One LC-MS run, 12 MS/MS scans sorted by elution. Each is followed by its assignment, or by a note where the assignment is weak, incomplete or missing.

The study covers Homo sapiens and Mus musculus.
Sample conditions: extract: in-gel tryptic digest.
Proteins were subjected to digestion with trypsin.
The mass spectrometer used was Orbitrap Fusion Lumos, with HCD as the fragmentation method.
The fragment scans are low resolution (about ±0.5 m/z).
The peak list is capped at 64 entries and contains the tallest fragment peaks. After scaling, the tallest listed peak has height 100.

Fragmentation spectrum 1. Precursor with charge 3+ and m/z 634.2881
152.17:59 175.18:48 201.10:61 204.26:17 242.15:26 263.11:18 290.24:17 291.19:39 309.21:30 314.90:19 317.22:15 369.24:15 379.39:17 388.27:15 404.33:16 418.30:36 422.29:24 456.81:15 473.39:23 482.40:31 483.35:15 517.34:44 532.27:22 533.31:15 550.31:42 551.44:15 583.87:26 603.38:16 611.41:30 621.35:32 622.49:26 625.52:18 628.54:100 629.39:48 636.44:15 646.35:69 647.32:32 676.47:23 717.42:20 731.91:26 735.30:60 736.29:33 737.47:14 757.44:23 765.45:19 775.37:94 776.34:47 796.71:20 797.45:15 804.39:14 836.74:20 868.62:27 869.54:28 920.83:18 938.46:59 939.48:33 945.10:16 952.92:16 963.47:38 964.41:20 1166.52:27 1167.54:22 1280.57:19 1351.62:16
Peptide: [Acetyl]-HELQANC[Nethylmaleimide]YEEVKDR
Confidence in the match: 0.85
Matched intensity: 62%; Backbone bonds with an ion: 12 of 13; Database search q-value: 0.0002; Observed mass: 1899.842 Da
Peaks accounted for:
152.17 59 a1
175.18 48 y1
201.10 61 unknown
204.26 17 unknown
242.15 26 unknown
263.11 18 unknown
290.24 17 y2
291.19 39 b2-H2O
309.21 30 b2
314.90 19 unknown
317.22 15 unknown
369.24 15 unknown
379.39 17 unknown
388.27 15 y6²⁺
404.33 16 unknown
418.30 36 y3
422.29 24 b3
456.81 15 unknown
473.39 23 b7-H2O²⁺
482.40 31 b7²⁺
483.35 15 unknown
517.34 44 y4
532.27 22 b4-H2O
533.31 15 unknown
550.31 42 b4
551.44 15 b4+i
583.87 26 y8²⁺
603.38 16 b5-H2O
611.41 30 unknown
621.35 32 b5
622.49 26 unknown
625.52 18 unknown
628.54 100 unknown
629.39 48 unknown
636.44 15 unknown
646.35 69 y5
647.32 32 y5+i
676.47 23 y10²⁺
717.42 20 b6-H2O
731.91 26 unknown
735.30 60 b6
736.29 33 b6+i
737.47 14 unknown
757.44 23 y6-H2O
765.45 19 unknown
775.37 94 y6
776.34 47 y6+i
796.71 20 unknown
797.45 15 unknown
804.39 14 unknown
836.74 20 unknown
868.62 27 unknown
869.54 28 unknown
920.83 18 unknown
938.46 59 y7
939.48 33 y7+i
945.10 16 unknown
952.92 16 unknown
963.47 38 b7
964.41 20 b7+i
1166.52 27 y8
1167.54 22 y8+i
1280.57 19 y9
1351.62 16 y10

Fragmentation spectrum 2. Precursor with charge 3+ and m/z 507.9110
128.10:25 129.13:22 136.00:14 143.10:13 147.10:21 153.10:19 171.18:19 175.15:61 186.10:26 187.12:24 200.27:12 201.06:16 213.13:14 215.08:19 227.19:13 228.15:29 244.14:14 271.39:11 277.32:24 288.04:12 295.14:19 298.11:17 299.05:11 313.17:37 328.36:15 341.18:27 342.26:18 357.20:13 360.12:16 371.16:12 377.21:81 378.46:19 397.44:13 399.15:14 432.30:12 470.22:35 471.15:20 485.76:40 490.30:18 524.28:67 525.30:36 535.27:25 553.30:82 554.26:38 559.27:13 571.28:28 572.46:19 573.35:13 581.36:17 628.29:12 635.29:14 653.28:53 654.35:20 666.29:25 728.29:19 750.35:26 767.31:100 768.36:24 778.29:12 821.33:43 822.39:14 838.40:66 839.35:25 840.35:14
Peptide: [Acetyl]-AGGIETIANEFSDR
Confidence in the match: 0.80
Observed mass: 1520.711 Da
Peaks accounted for:
128.10 25 unknown
129.13 22 unknown
136.00 14 unknown
143.10 13 a2
147.10 21 unknown
153.10 19 b2-H2O
171.18 19 b2
175.15 61 y1
186.10 26 unknown
187.12 24 unknown
200.27 12 unknown
201.06 16 unknown
213.13 14 unknown
215.08 19 unknown
227.19 13 unknown
228.15 29 b3
244.14 14 unknown
271.39 11 unknown
277.32 24 unknown
288.04 12 unknown
295.14 19 unknown
298.11 17 unknown
299.05 11 unknown
313.17 37 unknown
328.36 15 unknown
341.18 27 b4
342.26 18 unknown
357.20 13 unknown
360.12 16 y3-NH3
371.16 12 unknown
377.21 81 y3
378.46 19 b8²⁺
397.44 13 unknown
399.15 14 unknown
432.30 12 unknown
470.22 35 b5
471.15 20 unknown
485.76 40 unknown
490.30 18 unknown
524.28 67 y4
525.30 36 unknown
535.27 25 unknown
553.30 82 b6-H2O
554.26 38 b6-H2O+i
559.27 13 unknown
571.28 28 b6
572.46 19 unknown
573.35 13 unknown
581.36 17 unknown
628.29 12 unknown
635.29 14 y5-H2O
653.28 53 y5
654.35 20 y5+i
666.29 25 unknown
728.29 19 unknown
750.35 26 y6-NH3
767.31 100 y6
768.36 24 y6+i
778.29 12 unknown
821.33 43 unknown
822.39 14 unknown
838.40 66 y7
839.35 25 y7+i
840.35 14 unknown

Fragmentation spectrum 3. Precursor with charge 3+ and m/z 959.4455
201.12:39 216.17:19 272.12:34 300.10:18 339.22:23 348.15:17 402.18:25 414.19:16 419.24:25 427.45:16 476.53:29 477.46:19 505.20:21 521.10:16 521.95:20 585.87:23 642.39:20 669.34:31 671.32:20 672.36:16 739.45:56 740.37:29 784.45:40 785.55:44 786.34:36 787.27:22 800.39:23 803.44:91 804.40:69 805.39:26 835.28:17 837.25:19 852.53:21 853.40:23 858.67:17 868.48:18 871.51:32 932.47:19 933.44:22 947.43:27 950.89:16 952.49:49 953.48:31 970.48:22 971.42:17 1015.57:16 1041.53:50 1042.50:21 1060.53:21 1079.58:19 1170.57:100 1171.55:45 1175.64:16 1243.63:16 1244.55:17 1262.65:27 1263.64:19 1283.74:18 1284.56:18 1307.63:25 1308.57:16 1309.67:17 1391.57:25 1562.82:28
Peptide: [Acetyl]-AYHEQLSVAEITNAC[Nethylmaleimide]FEPANQM[Oxidation]VK
Confidence in the match: 0.65
Observed mass: 2875.315 Da
Peaks accounted for:
201.12 39 unknown
216.17 19 unknown
272.12 34 b4²⁺
300.10 18 unknown
339.22 23 unknown
348.15 17 unknown
402.18 25 y7²⁺
414.19 16 b3
419.24 25 unknown
427.45 16 unknown
476.53 29 unknown
477.46 19 unknown
505.20 21 unknown
521.10 16 unknown
521.95 20 unknown
585.87 23 b10²⁺
642.39 20 b11²⁺
669.34 31 unknown
671.32 20 b5
672.36 16 unknown
739.45 56 unknown
740.37 29 unknown
784.45 40 b6
785.55 44 b14²⁺
786.34 36 unknown
787.27 22 unknown
800.39 23 unknown
803.44 91 y7
804.40 69 unknown
805.39 26 unknown
835.28 17 unknown
837.25 19 unknown
852.53 21 unknown
853.40 23 b7-H2O
858.67 17 unknown
868.48 18 unknown
871.51 32 b7
932.47 19 y8
933.44 22 unknown
947.43 27 unknown
950.89 16 unknown
952.49 49 b8-H2O
953.48 31 b8-H2O+i
970.48 22 b8
971.42 17 b8+i
1015.57 16 unknown
1041.53 50 b9
1042.50 21 b9+i
1060.53 21 unknown
1079.58 19 y9
1170.57 100 b10
1171.55 45 b10+i
1175.64 16 unknown
1243.63 16 unknown
1244.55 17 unknown
1262.65 27 unknown
1263.64 19 unknown
1283.74 18 b11
1284.56 18 b11+i
1307.63 25 y10
1308.57 16 y10+i
1309.67 17 unknown
1391.57 25 unknown
1562.82 28 unknown

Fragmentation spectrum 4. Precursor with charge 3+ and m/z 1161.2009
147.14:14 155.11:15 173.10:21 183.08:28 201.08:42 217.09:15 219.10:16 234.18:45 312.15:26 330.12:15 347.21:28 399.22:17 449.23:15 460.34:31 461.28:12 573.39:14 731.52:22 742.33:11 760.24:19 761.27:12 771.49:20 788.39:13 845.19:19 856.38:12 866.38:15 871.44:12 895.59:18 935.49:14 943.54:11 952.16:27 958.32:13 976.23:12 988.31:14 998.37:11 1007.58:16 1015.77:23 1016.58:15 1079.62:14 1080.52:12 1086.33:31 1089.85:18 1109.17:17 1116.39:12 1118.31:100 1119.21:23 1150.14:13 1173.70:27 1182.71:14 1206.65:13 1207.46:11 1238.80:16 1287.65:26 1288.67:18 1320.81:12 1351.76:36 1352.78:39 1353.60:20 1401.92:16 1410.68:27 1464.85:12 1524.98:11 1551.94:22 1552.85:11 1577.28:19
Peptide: ESESC[Nethylmaleimide]DC[Nethylmaleimide]LQGFQLTHSLGGGTGSGM[Oxidation]GTLLISK with an M+2 precursor
Confidence in the match: 0.95
Matched intensity: 46%; Backbone bonds with an ion: 20 of 31; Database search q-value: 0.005; Observed mass: 3480.581 Da (M+2 peak)
Peaks accounted for:
147.14 14 y1
155.11 15 unknown
173.10 21 unknown
183.08 28 unknown
201.08 42 unknown
217.09 15 b2
219.10 16 unknown
234.18 45 y2
312.15 26 unknown
330.12 15 unknown
347.21 28 y3
399.22 17 unknown
449.23 15 unknown
460.34 31 y4
461.28 12 y4+i
573.39 14 y5
731.52 22 y7
742.33 11 unknown
760.24 19 unknown
761.27 12 unknown
771.49 20 unknown
788.39 13 unknown
845.19 19 y18²⁺
856.38 12 unknown
866.38 15 unknown
871.44 12 unknown
895.59 18 y19²⁺
935.49 14 y9
943.54 11 unknown
952.16 27 y20²⁺
958.32 13 unknown
976.23 12 unknown
988.31 14 unknown
998.37 11 unknown
1007.58 16 unknown
1015.77 23 unknown
1016.58 15 unknown
1079.62 14 y11
1080.52 12 y11+i
1086.33 31 unknown
1089.85 18 y22²⁺
1109.17 17 y23-H2O²⁺
1116.39 12 unknown
1118.31 100 y23²⁺
1119.21 23 unknown
1150.14 13 unknown
1173.70 27 unknown
1182.71 14 unknown
1206.65 13 unknown
1207.46 11 unknown
1238.80 16 y25²⁺
1287.65 26 unknown
1288.67 18 unknown
1320.81 12 unknown
1351.76 36 y15
1352.78 39 y26²⁺
1353.60 20 unknown
1401.92 16 unknown
1410.68 27 y27²⁺
1464.85 12 y16
1524.98 11 unknown
1551.94 22 y17
1552.85 11 y17+i
1577.28 19 unknown

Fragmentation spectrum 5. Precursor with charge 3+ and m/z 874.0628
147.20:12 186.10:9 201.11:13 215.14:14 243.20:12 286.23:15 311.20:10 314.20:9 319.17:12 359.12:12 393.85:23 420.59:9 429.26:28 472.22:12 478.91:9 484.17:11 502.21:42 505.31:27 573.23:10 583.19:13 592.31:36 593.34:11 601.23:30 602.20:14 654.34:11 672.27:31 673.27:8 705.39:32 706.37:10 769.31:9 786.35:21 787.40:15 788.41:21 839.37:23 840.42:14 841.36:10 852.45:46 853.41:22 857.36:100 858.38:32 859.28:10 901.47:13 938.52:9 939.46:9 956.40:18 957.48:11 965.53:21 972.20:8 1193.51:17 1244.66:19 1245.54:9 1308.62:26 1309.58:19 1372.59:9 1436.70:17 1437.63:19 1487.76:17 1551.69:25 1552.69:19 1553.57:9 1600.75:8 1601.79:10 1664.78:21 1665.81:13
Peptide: [Acetyl]-AEGSDVANAVLDGADC[Nethylmaleimide]IM[Oxidation]LSGETAK
Confidence in the match: 0.30
Observed mass: 2619.167 Da
Peaks accounted for:
147.20 12 y1
186.10 9 unknown
201.11 13 y2-NH3
215.14 14 a2
243.20 12 b2
286.23 15 unknown
311.20 10 unknown
314.20 9 unknown
319.17 12 y3
359.12 12 unknown
393.85 23 b8²⁺
420.59 9 unknown
429.26 28 unknown
472.22 12 unknown
478.91 9 b10²⁺
484.17 11 b5-H2O
502.21 42 b5
505.31 27 y5
573.23 10 a6
583.19 13 b6-H2O
592.31 36 y6
593.34 11 y6+i
601.23 30 b6
602.20 14 b6+i
654.34 11 b7-H2O
672.27 31 b7
673.27 8 b7+i
705.39 32 y7
706.37 10 y7+i
769.31 9 b8-NH3
786.35 21 b8
787.40 15 unknown
788.41 21 unknown
839.37 23 b9-H2O
840.42 14 b9-H2O+i
841.36 10 unknown
852.45 46 y8
853.41 22 y8+i
857.36 100 b9
858.38 32 b9+i
859.28 10 unknown
901.47 13 unknown
938.52 9 b10-H2O
939.46 9 b10-NH3
956.40 18 b10
957.48 11 b10+i
965.53 21 y9
972.20 8 unknown
1193.51 17 y10
1244.66 19 unknown
1245.54 9 unknown
1308.62 26 y11
1309.58 19 y11+i
1372.59 9 unknown
1436.70 17 y13
1437.63 19 y13+i
1487.76 17 unknown
1551.69 25 y14
1552.69 19 y14+i
1553.57 9 unknown
1600.75 8 unknown
1601.79 10 unknown
1664.78 21 y15
1665.81 13 y15+i

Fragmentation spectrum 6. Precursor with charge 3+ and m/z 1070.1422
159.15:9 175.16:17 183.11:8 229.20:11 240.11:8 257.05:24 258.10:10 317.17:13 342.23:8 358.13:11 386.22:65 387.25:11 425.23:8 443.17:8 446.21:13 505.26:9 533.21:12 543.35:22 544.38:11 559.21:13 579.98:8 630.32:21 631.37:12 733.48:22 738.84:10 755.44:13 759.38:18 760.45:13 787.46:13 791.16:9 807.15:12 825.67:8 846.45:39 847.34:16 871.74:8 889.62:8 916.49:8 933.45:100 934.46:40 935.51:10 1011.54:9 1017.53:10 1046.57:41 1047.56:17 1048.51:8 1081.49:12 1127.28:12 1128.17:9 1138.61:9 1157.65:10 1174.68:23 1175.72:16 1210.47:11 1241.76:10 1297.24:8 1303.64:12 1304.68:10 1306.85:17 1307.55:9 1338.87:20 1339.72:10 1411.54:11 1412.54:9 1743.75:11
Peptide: [Acetyl]-VDEFPLC[Nethylmaleimide]GHM[Oxidation]VSDEYEQLSSEALEAAR
Confidence in the match: 0.75
Observed mass: 3207.405 Da
Peaks accounted for:
159.15 9 y3²⁺
175.16 17 y1
183.11 8 unknown
229.20 11 a2 or y2-NH3
240.11 8 unknown
257.05 24 b2
258.10 10 unknown
317.17 13 y3
342.23 8 unknown
358.13 11 a3
386.22 65 b3
387.25 11 b3+i
425.23 8 unknown
443.17 8 unknown
446.21 13 y4
505.26 9 a4
533.21 12 b4
543.35 22 unknown
544.38 11 unknown
559.21 13 y5
579.98 8 unknown
630.32 21 y6 or b5
631.37 12 unknown
733.48 22 unknown
738.84 10 unknown
755.44 13 unknown
759.38 18 y7
760.45 13 unknown
787.46 13 unknown
791.16 9 unknown
807.15 12 unknown
825.67 8 unknown
846.45 39 y8
847.34 16 y8+i
871.74 8 b14²⁺
889.62 8 unknown
916.49 8 y9-NH3
933.45 100 y9
934.46 40 y9+i
935.51 10 unknown
1011.54 9 unknown
1017.53 10 unknown
1046.57 41 y10
1047.56 17 y10+i
1048.51 8 unknown
1081.49 12 unknown
1127.28 12 unknown
1128.17 9 unknown
1138.61 9 b18²⁺
1157.65 10 y11-NH3
1174.68 23 y11
1175.72 16 y11+i
1210.47 11 unknown
1241.76 10 unknown
1297.24 8 unknown
1303.64 12 y12
1304.68 10 y12+i
1306.85 17 unknown
1307.55 9 unknown
1338.87 20 y23²⁺
1339.72 10 unknown
1411.54 11 b11
1412.54 9 b11+i
1743.75 11 unknown

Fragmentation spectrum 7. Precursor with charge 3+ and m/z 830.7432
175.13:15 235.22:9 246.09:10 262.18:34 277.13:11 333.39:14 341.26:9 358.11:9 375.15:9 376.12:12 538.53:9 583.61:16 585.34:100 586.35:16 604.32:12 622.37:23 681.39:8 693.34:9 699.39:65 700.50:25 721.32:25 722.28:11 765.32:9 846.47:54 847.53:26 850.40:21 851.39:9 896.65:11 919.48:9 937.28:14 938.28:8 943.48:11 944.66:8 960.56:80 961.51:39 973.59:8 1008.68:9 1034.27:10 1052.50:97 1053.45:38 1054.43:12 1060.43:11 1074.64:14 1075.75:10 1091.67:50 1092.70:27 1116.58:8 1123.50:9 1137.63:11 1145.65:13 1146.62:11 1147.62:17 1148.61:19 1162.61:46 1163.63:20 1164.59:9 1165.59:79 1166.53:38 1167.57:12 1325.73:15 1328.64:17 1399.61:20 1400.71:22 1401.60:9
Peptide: KGWEVVESDLYAMNFNPIISR and a sodium ion in place of a proton (+21.982 Da), position not fixed by the fragments
Confidence in the match: 0.90
Observed mass: 2489.208 Da
Peaks accounted for:
175.13 15 y1
235.22 9 unknown
246.09 10 unknown
262.18 34 y2
277.13 11 unknown
333.39 14 unknown
341.26 9 unknown
358.11 9 unknown
375.15 9 y3
376.12 12 unknown
538.53 9 unknown
583.61 16 b10²⁺
585.34 100 y5
586.35 16 y5+i
604.32 12 b5-H2O
622.37 23 b5
681.39 8 y6-H2O
693.34 9 a6
699.39 65 y6
700.50 25 unknown
721.32 25 b6
722.28 11 b6+i
765.32 9 unknown
846.47 54 y7
847.53 26 y7+i
850.40 21 b7
851.39 9 b7+i
896.65 11 b15²⁺
919.48 9 b8-H2O
937.28 14 unknown
938.28 8 unknown
943.48 11 y8-NH3
944.66 8 y8-NH3+i
960.56 80 y8
961.51 39 y8+i
973.59 8 unknown
1008.68 9 unknown
1034.27 10 unknown
1052.50 97 b9
1053.45 38 b9+i
1054.43 12 unknown
1060.43 11 y18²⁺
1074.64 14 unknown
1075.75 10 unknown
1091.67 50 y9
1092.70 27 y9+i
1116.58 8 unknown
1123.50 9 unknown
1137.63 11 unknown
1145.65 13 unknown
1146.62 11 unknown
1147.62 17 unknown
1148.61 19 unknown
1162.61 46 y10
1163.63 20 y10+i
1164.59 9 unknown
1165.59 79 b10
1166.53 38 b10+i
1167.57 12 unknown
1325.73 15 y11
1328.64 17 b11
1399.61 20 b12
1400.71 22 unknown
1401.60 9 unknown

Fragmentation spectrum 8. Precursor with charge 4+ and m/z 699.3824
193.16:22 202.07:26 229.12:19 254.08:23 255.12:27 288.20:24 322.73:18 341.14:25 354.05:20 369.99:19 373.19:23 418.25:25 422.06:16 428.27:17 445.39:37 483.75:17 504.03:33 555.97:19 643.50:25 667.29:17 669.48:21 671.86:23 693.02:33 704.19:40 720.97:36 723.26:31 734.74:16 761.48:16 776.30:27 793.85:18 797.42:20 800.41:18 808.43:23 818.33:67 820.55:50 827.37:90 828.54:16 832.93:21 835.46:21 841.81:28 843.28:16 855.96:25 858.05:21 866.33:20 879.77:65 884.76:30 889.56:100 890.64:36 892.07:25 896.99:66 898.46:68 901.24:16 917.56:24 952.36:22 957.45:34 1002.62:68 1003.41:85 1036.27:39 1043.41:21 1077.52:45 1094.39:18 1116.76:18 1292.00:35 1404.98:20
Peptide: RWLPAGDALLQM[Oxidation]ITIHLPSPVTAQK with a sodium ion in place of a proton (+21.982 Da) (unlocalised)
Confidence in the match: 0.90
Observed mass: 2793.500 Da
Peaks accounted for:
193.16 22 unknown
202.07 26 unknown
229.12 19 unknown
254.08 23 unknown
255.12 27 unknown
288.20 24 unknown
322.73 18 unknown
341.14 25 b6²⁺
354.05 20 unknown
369.99 19 unknown
373.19 23 unknown
418.25 25 unknown
422.06 16 unknown
428.27 17 a3
445.39 37 b8²⁺
483.75 17 unknown
504.03 33 unknown
555.97 19 unknown
643.50 25 y6
667.29 17 unknown
669.48 21 unknown
671.86 23 unknown
693.02 33 unknown
704.19 40 unknown
720.97 36 unknown
723.26 31 unknown
734.74 16 unknown
761.48 16 unknown
776.30 27 y14²⁺
793.85 18 unknown
797.42 20 unknown
800.41 18 b7-H2O
808.43 23 unknown
818.33 67 b7 or y23³⁺
820.55 50 unknown
827.37 90 y8
828.54 16 y8+i
832.93 21 unknown
835.46 21 unknown
841.81 28 unknown
843.28 16 unknown
855.96 25 unknown
858.05 21 unknown
866.33 20 unknown
879.77 65 unknown
884.76 30 unknown
889.56 100 b8
890.64 36 b8+i
892.07 25 unknown
896.99 66 y16²⁺
898.46 68 unknown
901.24 16 unknown
917.56 24 unknown
952.36 22 unknown
957.45 34 unknown
1002.62 68 b9
1003.41 85 unknown
1036.27 39 unknown
1043.41 21 unknown
1077.52 45 y10
1094.39 18 unknown
1116.76 18 unknown
1292.00 35 y12
1404.98 20 y13

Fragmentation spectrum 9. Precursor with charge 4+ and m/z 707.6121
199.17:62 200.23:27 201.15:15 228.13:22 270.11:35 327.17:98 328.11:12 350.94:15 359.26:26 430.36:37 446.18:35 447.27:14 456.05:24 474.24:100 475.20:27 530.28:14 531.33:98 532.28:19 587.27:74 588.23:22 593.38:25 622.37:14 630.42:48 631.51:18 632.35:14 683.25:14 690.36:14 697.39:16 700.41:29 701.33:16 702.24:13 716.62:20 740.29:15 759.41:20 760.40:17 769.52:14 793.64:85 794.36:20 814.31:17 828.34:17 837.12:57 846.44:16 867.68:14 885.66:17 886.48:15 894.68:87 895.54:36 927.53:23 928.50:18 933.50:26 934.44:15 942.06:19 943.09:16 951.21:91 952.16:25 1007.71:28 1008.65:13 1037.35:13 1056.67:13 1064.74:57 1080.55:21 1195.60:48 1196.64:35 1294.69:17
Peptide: [Delta:H(2)C(2)]-DGAGFLINLIDSPGHVDFSSEVTAALR
Confidence in the match: 0.85
Matched intensity: 73%; Backbone bonds with an ion: 22 of 26; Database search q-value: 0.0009; Observed mass: 2826.419 Da
Peaks accounted for:
199.17 62 b2
200.23 27 unknown
201.15 15 unknown
228.13 22 unknown
270.11 35 b3
327.17 98 b4
328.11 12 unknown
350.94 15 unknown
359.26 26 y3
430.36 37 y4
446.18 35 a5
447.27 14 unknown
456.05 24 unknown
474.24 100 b5
475.20 27 b5+i
530.28 14 unknown
531.33 98 y5
532.28 19 y5+i
587.27 74 b6
588.23 22 b6+i
593.38 25 unknown
622.37 14 unknown
630.42 48 y6
631.51 18 y6+i
632.35 14 unknown
683.25 14 unknown
690.36 14 unknown
697.39 16 unknown
700.41 29 b7
701.33 16 b7+i
702.24 13 unknown
716.62 20 y13²⁺
740.29 15 unknown
759.41 20 y7
760.40 17 unknown
769.52 14 unknown
793.64 85 y15²⁺
794.36 20 unknown
814.31 17 b8
828.34 17 unknown
837.12 57 y16²⁺
846.44 16 y8
867.68 14 unknown
885.66 17 unknown
886.48 15 unknown
894.68 87 y17²⁺
895.54 36 unknown
927.53 23 b9
928.50 18 unknown
933.50 26 y9
934.44 15 y9+i
942.06 19 y18-H2O²⁺
943.09 16 unknown
951.21 91 y18²⁺
952.16 25 unknown
1007.71 28 y19²⁺
1008.65 13 unknown
1037.35 13 unknown
1056.67 13 unknown
1064.74 57 y20²⁺
1080.55 21 y10
1195.60 48 y11
1196.64 35 y11+i
1294.69 17 y12

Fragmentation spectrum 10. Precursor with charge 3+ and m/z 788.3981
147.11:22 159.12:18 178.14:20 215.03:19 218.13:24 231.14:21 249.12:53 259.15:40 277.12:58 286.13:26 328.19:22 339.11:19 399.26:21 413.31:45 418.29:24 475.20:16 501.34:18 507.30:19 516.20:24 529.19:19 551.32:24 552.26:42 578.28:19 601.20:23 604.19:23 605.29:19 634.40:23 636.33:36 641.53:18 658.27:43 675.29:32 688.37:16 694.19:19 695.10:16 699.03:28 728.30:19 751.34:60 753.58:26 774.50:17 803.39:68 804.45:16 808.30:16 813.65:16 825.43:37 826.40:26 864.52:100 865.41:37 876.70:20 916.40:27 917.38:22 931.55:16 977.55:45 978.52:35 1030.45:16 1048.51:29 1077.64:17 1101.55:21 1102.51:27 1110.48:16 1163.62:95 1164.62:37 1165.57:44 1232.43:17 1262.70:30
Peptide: [Acetyl]-YAPTEAQLNAVDALIDSMSLAK
Confidence in the match: 0.65
Observed mass: 2362.172 Da
Peaks accounted for:
147.11 22 y1
159.12 18 unknown
178.14 20 a1
215.03 19 unknown
218.13 24 y2
231.14 21 unknown
249.12 53 a2
259.15 40 b2-H2O
277.12 58 b2
286.13 26 unknown
328.19 22 unknown
339.11 19 unknown
399.26 21 unknown
413.31 45 unknown
418.29 24 y4
475.20 16 b4
501.34 18 unknown
507.30 19 unknown
516.20 24 unknown
529.19 19 unknown
551.32 24 unknown
552.26 42 unknown
578.28 19 unknown
601.20 23 unknown
604.19 23 b5
605.29 19 unknown
634.40 23 unknown
636.33 36 y6
641.53 18 unknown
658.27 43 b12²⁺
675.29 32 b6
688.37 16 unknown
694.19 19 unknown
695.10 16 unknown
699.03 28 unknown
728.30 19 unknown
751.34 60 y7
753.58 26 unknown
774.50 17 unknown
803.39 68 b7
804.45 16 b7+i
808.30 16 unknown
813.65 16 unknown
825.43 37 unknown
826.40 26 unknown
864.52 100 y8 or b16²⁺
865.41 37 unknown
876.70 20 unknown
916.40 27 b8
917.38 22 unknown
931.55 16 unknown
977.55 45 y9
978.52 35 y9+i
1030.45 16 b9
1048.51 29 y10
1077.64 17 unknown
1101.55 21 b10
1102.51 27 unknown
1110.48 16 unknown
1163.62 95 y11
1164.62 37 y11+i
1165.57 44 unknown
1232.43 17 unknown
1262.70 30 y12

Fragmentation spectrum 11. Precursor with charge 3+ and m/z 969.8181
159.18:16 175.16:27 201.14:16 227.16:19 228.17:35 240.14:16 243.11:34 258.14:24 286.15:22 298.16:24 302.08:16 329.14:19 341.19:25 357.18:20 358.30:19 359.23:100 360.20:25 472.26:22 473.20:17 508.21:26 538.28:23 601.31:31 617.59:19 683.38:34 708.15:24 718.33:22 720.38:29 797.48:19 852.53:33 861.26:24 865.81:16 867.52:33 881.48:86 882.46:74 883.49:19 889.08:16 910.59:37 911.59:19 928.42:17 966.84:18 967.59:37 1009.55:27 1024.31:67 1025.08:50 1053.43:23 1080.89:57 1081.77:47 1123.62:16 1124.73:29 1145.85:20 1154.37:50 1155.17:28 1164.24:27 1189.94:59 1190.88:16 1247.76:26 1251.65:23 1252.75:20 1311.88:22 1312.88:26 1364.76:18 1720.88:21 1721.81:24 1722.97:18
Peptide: GDLEN[Deamidated]AFLNLVQC[Nethylmaleimide]IQNKPLYFADR
Confidence in the match: 0.30
Not ruled out: GDLENAFLNLVQC[Nethylmaleimide]IQN[Deamidated]KPLYFADR (prob. 0.30); GDLENAFLN[Deamidated]LVQC[Nethylmaleimide]IQNKPLYFADR (prob. 0.20); GDLENAFLNLVQC[Nethylmaleimide]IQ[Deamidated]NKPLYFADR (prob. 0.05)
Observed mass: 2906.432 Da
Peaks accounted for (first sequence):
159.18 16 unknown
175.16 27 y1
201.14 16 unknown
227.16 19 unknown
228.17 35 unknown
240.14 16 unknown
243.11 34 unknown
258.14 24 a3
286.15 22 b3
298.16 24 unknown
302.08 16 unknown
329.14 19 unknown
341.19 25 unknown
357.18 20 unknown
358.30 19 unknown
359.23 100 unknown
360.20 25 unknown
472.26 22 unknown
473.20 17 unknown
508.21 26 y4
538.28 23 unknown
601.31 31 b6
617.59 19 unknown
683.38 34 unknown
708.15 24 unknown
718.33 22 unknown
720.38 29 a7
797.48 19 unknown
852.53 33 unknown
861.26 24 unknown
865.81 16 unknown
867.52 33 unknown
881.48 86 y7
882.46 74 unknown
883.49 19 unknown
889.08 16 unknown
910.59 37 y14²⁺
911.59 19 unknown
928.42 17 unknown
966.84 18 y15²⁺
967.59 37 unknown
1009.55 27 y8
1024.31 67 y16²⁺
1025.08 50 unknown
1053.43 23 unknown
1080.89 57 y17²⁺
1081.77 47 unknown
1123.62 16 y9
1124.73 29 unknown
1145.85 20 unknown
1154.37 50 y18²⁺
1155.17 28 unknown
1164.24 27 unknown
1189.94 59 y19²⁺
1190.88 16 unknown
1247.76 26 unknown
1251.65 23 y10
1252.75 20 y10+i
1311.88 22 y21²⁺
1312.88 26 unknown
1364.76 18 y11
1720.88 21 y13
1721.81 24 y13+i
1722.97 18 unknown

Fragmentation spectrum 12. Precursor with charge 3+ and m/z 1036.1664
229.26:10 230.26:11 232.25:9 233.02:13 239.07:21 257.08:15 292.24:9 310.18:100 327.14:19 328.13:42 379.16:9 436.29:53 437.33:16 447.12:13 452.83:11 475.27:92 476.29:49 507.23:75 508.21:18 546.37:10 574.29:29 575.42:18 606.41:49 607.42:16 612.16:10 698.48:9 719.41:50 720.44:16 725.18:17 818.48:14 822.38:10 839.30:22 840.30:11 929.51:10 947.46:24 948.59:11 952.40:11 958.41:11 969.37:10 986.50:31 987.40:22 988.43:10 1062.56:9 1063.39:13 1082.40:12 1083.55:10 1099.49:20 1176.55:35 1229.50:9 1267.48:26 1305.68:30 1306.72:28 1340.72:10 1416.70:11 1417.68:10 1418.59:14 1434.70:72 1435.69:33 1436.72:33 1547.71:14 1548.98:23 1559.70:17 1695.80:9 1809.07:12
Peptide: [Acetyl]-ITAFVPNDGC[Nethylmaleimide]LNFIEENDEVLVAGFGR
Confidence in the match: 0.85
Matched intensity: 66%; Backbone bonds with an ion: 17 of 26; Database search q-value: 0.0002; Observed mass: 3105.477 Da
Peaks accounted for:
229.26 10 unknown
230.26 11 unknown
232.25 9 y2
233.02 13 unknown
239.07 21 b2-H2O
257.08 15 b2
292.24 9 unknown
310.18 100 b3-H2O
327.14 19 unknown
328.13 42 b3
379.16 9 y3
436.29 53 y4
437.33 16 y4+i
447.12 13 unknown
452.83 11 unknown
475.27 92 b4
476.29 49 unknown
507.23 75 y5
508.21 18 y5+i
546.37 10 a5
574.29 29 b5
575.42 18 unknown
606.41 49 y6
607.42 16 y6+i
612.16 10 unknown
698.48 9 unknown
719.41 50 y7
720.44 16 y7+i
725.18 17 unknown
818.48 14 y8
822.38 10 unknown
839.30 22 unknown
840.30 11 unknown
929.51 10 y9-H2O or a9
947.46 24 y9
948.59 11 y9+i
952.40 11 unknown
958.41 11 unknown
969.37 10 unknown
986.50 31 unknown
987.40 22 unknown
988.43 10 unknown
1062.56 9 y10
1063.39 13 unknown
1082.40 12 unknown
1083.55 10 unknown
1099.49 20 unknown
1176.55 35 y11
1229.50 9 unknown
1267.48 26 y22²⁺
1305.68 30 y12
1306.72 28 y12+i
1340.72 10 unknown
1416.70 11 y13-H2O or y25-H2O²⁺
1417.68 10 unknown
1418.59 14 unknown
1434.70 72 y13
1435.69 33 y13+i
1436.72 33 unknown
1547.71 14 y14
1548.98 23 unknown
1559.70 17 b13
1695.80 9 unknown
1809.07 12 unknown